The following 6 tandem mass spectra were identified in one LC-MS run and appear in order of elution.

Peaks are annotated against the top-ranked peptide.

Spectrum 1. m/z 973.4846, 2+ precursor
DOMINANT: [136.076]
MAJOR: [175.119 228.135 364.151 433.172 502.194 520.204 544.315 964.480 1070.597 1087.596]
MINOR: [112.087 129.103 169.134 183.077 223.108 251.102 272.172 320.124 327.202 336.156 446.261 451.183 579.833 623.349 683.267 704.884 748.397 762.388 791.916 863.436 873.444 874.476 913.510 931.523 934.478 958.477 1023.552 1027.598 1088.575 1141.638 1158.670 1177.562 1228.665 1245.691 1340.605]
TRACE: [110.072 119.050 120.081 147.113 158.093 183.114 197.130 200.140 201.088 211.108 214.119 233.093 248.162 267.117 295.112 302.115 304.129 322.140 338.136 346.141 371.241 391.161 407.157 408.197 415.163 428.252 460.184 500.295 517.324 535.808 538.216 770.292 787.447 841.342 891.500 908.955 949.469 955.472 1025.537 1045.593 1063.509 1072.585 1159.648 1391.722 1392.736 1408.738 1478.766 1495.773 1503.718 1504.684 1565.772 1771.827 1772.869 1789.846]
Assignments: 112.087 Imm-R-NH3, 136.076 Imm-Y, 158.093 y1-NH3+, 169.134 int. PV-CO, 175.119 y1+, 183.077 b2-H2O+, 197.130 int. PV, 201.088 b2+, 223.108 int. YS-CO, 233.093 int. YS-H2O, 251.102 int. YS, 304.129 int. AYS-H2O, 320.124 int. YSS-H2O, 322.140 int. AYS, 336.156 a3+, 338.136 int. YSS, 346.141 b3-H2O+, 364.151 b3+, 433.172 b4-H2O+, 451.183 b4+, 500.295 y4-NH3+, 517.324 y4+, 520.204 b5-H2O+, 535.808 y10-NH3++, 538.216 b5+, 544.315 y10++, 579.833 y11++, 623.349 y12++, 683.267 b6-H2O+, 704.884 y13++, 748.397 y14++, 770.292 b7-H2O+, 787.447 y7-NH3+, 791.916 y15++, 841.342 b8-H2O+, 873.444 y16++, 874.476 y8-NH3+, 891.500 y8+, 908.955 y17++, 964.480 p-H2O++, 1070.597 y10-NH3+, 1141.638 y11-NH3+, 1158.670 y11+, 1228.665 y12-NH3+, 1245.691 y12+, 1391.722 y13-NH3+, 1392.736 y13-NH3+ isotope, 1478.766 y14-NH3+, 1495.773 y14+
Ranked matches:
  (ac)-SAYSSYSAPVSSSLSVRR (prob. 99%)
Modified residues: acetylation on the N-terminus | Monoisotopic mass: 1944.9541 Da | Cleavages seen: 11 of 17 | Protein match: Neurofilament light polypeptide (NEFL, P07196) | Observed mass: 1944.955 Da

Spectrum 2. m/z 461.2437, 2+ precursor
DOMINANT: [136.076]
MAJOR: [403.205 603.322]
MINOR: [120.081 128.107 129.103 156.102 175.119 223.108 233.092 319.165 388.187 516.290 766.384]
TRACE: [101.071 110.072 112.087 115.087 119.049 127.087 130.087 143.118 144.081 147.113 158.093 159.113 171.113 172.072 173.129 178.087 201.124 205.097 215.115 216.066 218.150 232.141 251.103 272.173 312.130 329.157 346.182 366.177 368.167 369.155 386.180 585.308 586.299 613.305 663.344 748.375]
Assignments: 112.087 Imm-R-NH3, 128.107 a1+, 136.076 Imm-Y, 143.118 int. LG-CO, 156.102 b1+, 158.093 y1-NH3+, 171.113 int. LG, 172.072 int. GN, 173.129 int. SL-CO, 175.119 y1+, 201.124 int. SL, 215.115 y2-NH3+, 223.108 int. YS-CO, 232.141 y2+, 233.092 int. YS-H2O, 251.103 int. YS, 319.165 b2+, 329.157 y3-NH3+, 346.182 y3+, 386.180 y4-NH3+, 388.187 b3-H2O+, 403.205 y4+, 516.290 y5+, 585.308 y6-H2O+, 586.299 y6-NH3+, 603.322 y6+, 748.375 y7-H2O+, 766.384 y7+
Ranked matches:
  (ac)-LYSLGNGR (prob. 99%)
Modified residues: acetylation on the N-terminus | Monoisotopic mass: 920.4716 Da | Cleavages seen: 7 of 7 | Protein match: 2',3'-cyclic-nucleotide 3'-phosphodiesterase (CNP, P09543) | Observed mass: 920.473 Da

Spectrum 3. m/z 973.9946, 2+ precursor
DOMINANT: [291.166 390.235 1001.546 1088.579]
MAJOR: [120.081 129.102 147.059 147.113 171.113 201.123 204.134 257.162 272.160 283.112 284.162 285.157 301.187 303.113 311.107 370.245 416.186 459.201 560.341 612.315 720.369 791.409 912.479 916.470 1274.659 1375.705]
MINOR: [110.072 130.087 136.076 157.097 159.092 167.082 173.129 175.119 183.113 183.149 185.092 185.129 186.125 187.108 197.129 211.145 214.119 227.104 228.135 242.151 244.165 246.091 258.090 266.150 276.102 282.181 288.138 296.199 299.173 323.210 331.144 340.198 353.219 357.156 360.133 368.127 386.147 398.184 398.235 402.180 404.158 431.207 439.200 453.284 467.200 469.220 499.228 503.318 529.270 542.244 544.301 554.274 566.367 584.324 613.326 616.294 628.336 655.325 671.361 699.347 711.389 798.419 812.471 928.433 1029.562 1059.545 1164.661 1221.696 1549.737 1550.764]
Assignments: 129.102 a1+, 130.087 y1-NH3+, 147.113 y1+, 157.097 b1+, 159.092 Imm-W, 186.125 a2+, 187.108 y2-NH3+, 204.134 y2+, 214.119 b2+, 228.135 int. VGA, 282.181 int. PLA, 285.157 int. GVGA, 291.166 y3+, 331.144 int. C(cam)GI, 390.235 y4+, 402.180 int. LAC(cam)G, 503.318 y5+, 554.274 b6-H2O+, 560.341 y6+, 612.315 int. PLAC(cam)GI, 655.325 b7-H2O+, 720.369 y7+, 791.409 y8+, 928.433 b9-H2O+, 1001.546 y10+, 1088.579 y11+, 1274.659 y12+, 1375.705 y13+
Ranked matches:
  (carb)-IGVGAMTWSPLAC(cam)GIVSGK (prob. 99%)
Modified residues: carbamylation on the N-terminus and carbamidomethylation on C13 | Monoisotopic mass: 1945.9754 Da | Cleavages seen: 14 of 18 | Protein match: Voltage-gated potassium channel subunit beta-2 (KCNAB2, Q13303) | Observed mass: 1945.975 Da

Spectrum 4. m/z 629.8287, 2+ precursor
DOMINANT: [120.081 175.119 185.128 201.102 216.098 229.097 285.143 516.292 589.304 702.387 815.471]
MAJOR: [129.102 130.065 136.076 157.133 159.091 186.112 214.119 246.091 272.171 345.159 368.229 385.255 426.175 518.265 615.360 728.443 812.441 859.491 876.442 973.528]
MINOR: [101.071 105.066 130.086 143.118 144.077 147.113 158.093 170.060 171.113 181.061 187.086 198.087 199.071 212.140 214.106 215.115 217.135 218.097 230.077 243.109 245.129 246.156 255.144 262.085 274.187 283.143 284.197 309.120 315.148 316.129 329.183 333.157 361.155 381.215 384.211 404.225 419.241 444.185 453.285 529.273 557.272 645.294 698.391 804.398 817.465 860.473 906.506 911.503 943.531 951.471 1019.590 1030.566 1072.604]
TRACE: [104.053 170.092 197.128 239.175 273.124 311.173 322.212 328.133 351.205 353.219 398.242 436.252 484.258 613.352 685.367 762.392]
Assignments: 101.071 Imm-Q, 158.093 y1-NH3+, 159.091 Imm-W, 175.119 y1+, 201.102 a1+, 229.097 b1+, 246.156 y2+, 311.173 int. SQL-H2O, 316.129 b2+, 329.183 int. SQL, 404.225 y4+, 426.175 b3-H2O+, 444.185 b3+, 518.265 y5+, 529.273 a4+, 557.272 b4+, 589.304 y6+, 685.367 y7-NH3+, 702.387 y7+, 815.471 y8+, 943.531 y9+, 1030.566 y10+
Ranked matches:
  (ac)-WSQLLANSAAR (prob. 99%)
Modified residues: acetylation on the N-terminus | Monoisotopic mass: 1257.6466 Da | Cleavages seen: 9 of 10 | Protein match: Spectrin alpha chain, non-erythrocytic 1 (SPTAN1, Q13813) | Observed mass: 1257.643 Da

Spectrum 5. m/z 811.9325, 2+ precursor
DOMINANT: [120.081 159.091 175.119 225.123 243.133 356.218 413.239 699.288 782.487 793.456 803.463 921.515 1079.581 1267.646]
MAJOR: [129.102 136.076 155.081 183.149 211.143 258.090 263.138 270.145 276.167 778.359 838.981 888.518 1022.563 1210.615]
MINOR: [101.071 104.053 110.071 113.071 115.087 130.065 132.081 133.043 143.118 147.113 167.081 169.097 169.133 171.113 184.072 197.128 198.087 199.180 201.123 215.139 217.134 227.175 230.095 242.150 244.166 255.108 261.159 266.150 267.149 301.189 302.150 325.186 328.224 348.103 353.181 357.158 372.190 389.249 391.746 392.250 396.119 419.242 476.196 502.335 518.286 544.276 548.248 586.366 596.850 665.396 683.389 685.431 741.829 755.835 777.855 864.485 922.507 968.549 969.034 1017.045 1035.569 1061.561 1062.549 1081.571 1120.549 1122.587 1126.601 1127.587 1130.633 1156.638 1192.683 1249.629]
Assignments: 104.053 Imm-M, 136.076 Imm-Y, 143.118 int. IG-CO, 171.113 int. IG, 175.119 y1+, 199.180 int. II-CO, 215.139 a2+, 225.123 b2-H2O+, 227.175 int. II, 243.133 b2+, 276.167 y2+, 328.224 a3+, 356.218 b3+, 389.249 y3+, 413.239 b4+, 502.335 y4+, 544.276 b5+, 665.396 y5+, 793.456 y7+, 864.485 y8+, 921.515 y9+, 1022.563 y10+, 1062.549 y11-NH3+, 1079.581 y11+, 1210.615 y12+, 1249.629 y13-H2O+, 1267.646 y13+
Ranked matches:
  (ac)-SIIGMGTGAGAYILTR (prob. 99%)
Modified residues: acetylation on the N-terminus | Monoisotopic mass: 1621.8498 Da | Cleavages seen: 13 of 15 | Protein match: Protein NDRG1 (NDRG1, Q92597) | Observed mass: 1621.850 Da

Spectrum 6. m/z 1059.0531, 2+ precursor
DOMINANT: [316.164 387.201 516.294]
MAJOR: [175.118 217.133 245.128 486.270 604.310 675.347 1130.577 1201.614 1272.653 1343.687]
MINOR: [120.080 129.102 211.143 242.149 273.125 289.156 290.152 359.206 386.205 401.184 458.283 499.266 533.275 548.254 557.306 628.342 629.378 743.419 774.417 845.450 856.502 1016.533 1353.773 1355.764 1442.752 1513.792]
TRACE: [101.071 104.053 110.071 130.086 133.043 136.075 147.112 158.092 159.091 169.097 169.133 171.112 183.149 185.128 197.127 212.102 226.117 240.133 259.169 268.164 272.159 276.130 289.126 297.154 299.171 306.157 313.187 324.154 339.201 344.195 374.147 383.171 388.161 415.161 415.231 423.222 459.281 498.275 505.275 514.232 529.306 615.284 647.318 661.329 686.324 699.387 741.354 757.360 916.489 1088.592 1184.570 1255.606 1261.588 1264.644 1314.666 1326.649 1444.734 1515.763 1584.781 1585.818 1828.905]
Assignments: 104.053 Imm-M, 120.080 Imm-F, 133.043 Imm-C(cam), 158.092 y1-NH3+, 169.133 int. VP-CO, 171.112 int. AV, 175.118 y1+, 183.149 int. IP-CO, 197.127 int. VP, 211.143 int. IP, 217.133 int. PF-CO, 242.149 int. AAV, 245.128 int. PF, 289.156 b2+, 306.157 y2+, 313.187 int. AAVA, 316.164 int. PFA, 344.195 int. VPF, 386.205 b3+, 387.201 int. PFAA, 388.161 int. NC(cam)I, 415.231 int. VPFA, 486.270 int. PFAAV, 499.266 y4-NH3+, 505.275 a4+, 516.294 y4+, 533.275 b4+, 557.306 int. PFAAVA, 604.310 b5+, 629.378 y5+, 675.347 b6+, 743.419 y6+, 774.417 b7+, 845.450 b8+, 856.502 y7+, 916.489 b9+, 1016.533 y8+, 1130.577 y9+, 1201.614 y10+, 1261.588 b12+, 1272.653 y11+, 1326.649 y12-NH3+, 1343.687 y12+, 1442.752 y13+, 1513.792 y14+, 1584.781 b15-NH3+
Ranked matches:
  (ac)-FVPFAAVAAANC(cam)INIPLMR (prob. 99%)
Modified residues: acetylation on the N-terminus and carbamidomethylation on C12 | Monoisotopic mass: 2116.0962 Da | Cleavages seen: 16 of 18 | Observed mass: 2116.092 Da

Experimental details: In terms of species, the sample is from Homo sapiens. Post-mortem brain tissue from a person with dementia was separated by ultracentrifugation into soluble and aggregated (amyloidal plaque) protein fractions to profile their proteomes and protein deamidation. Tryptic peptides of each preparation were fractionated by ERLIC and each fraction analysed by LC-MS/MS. The proteins had been digested by trypsin. MS2 fragmentation method: HCD.